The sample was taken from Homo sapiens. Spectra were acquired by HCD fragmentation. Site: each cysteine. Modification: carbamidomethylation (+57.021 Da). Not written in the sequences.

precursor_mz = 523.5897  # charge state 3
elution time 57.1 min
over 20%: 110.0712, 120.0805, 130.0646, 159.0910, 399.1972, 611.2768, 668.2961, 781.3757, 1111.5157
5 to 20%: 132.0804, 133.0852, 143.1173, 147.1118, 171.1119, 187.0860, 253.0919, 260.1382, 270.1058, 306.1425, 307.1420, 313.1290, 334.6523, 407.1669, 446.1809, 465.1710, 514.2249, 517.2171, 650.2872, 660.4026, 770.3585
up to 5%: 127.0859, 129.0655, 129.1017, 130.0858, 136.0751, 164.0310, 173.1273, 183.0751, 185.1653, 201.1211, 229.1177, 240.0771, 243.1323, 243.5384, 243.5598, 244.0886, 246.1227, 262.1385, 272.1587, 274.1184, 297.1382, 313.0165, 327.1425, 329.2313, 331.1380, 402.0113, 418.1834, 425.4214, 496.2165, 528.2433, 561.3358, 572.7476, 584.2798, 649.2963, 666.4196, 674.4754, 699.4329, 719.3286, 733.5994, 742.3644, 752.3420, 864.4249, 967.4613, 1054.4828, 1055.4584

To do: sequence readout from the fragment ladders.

The precursor ion at m/z 523.5897 carries charge 3+, so its neutral mass is 1567.747 Da.

y ladder as read from the C-terminus, with water plus a proton (19.018) as the base:
y1 147.1118: +128.0940 = K
y2 262.1385: +115.0267 = D
y3 399.1972: +137.0587 = H
y4 514.2249: +115.0277 = D
y5 611.2768: +97.0519 = P
y6 668.2961: +57.0193 = G
y7 781.3757: +113.0796 = L/I
y8 967.4613: +186.0856 = W
y9 1054.4828: +87.0215 = S
y10 1111.5157: +57.0329 = G
Final y -> MH+: 457.24 = residues not identified by this step

b series, reading in from the N-terminus, initial value a proton (1.007):
b2 171.1119: +170.1046 = a gap, perhaps A + V, or G + L/I
b3 272.1587: +101.0468 = T

From b 272.1587, y 1111.5157 and the neutral mass: 186.09 = W

Partial sequence: [gap 170.1046]TWGSWLGPDHDK. I and L are not distinguished.

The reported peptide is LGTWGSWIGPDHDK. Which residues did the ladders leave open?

170.1046 Da is LG, whose residues add up to 170.106.
Whole peptide: calculated 1567.742 Da, measured 1567.747.

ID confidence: almost certain
Explained peaks: {"110.07": "immonium H", "129.10": "y1-H2O", "130.09": "y1-NH3", "143.12": "a2", "147.11": "y1", "159.09": "immonium W", "171.11": "b2", "246.12": "internal SW-CO", "253.09": "internal DH", "262.14": "y2", "270.11": "internal GPD", "272.16": "b3", "274.12": "internal SW", "297.14": "y5-H2O²⁺", "306.14": "y5²⁺", "313.13": "internal WGS-H2O", "331.14": "internal WGS", "334.65": "y6²⁺", "399.20": "y3", "407.17": "internal GPDH", "465.17": "internal PDHD", "496.22": "y4-H2O", "514.22": "y4", "517.22": "internal WGSW", "584.28": "b6-H2O", "611.28": "y5", "649.30": "y11²⁺", "650.29": "y6-H2O", "668.30": "y6", "719.33": "y13-H2O²⁺", "770.36": "b7-H2O", "781.38": "y7", "967.46": "y8", "1054.48": "y9", "1111.52": "y10"}